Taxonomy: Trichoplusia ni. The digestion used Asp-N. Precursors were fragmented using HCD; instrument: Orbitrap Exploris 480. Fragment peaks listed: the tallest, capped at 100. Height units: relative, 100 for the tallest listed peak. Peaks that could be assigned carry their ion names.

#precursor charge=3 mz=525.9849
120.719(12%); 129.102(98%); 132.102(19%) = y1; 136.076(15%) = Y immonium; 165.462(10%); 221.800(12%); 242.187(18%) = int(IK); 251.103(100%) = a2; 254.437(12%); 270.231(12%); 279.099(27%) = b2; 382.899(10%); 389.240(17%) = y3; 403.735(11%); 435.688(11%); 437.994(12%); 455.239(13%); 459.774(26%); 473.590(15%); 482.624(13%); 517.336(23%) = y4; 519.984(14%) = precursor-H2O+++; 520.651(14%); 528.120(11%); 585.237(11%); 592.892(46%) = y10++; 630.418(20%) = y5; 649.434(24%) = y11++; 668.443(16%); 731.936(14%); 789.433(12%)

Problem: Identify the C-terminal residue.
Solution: L/I, leucine or isoleucine.

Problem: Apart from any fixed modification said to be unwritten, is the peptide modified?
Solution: No reportable modification.

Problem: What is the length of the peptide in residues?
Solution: It has 13 residues.

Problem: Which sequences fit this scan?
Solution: DYIKKANILKKEL
Confidence in the match: confident, 99%

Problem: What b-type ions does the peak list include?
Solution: b2.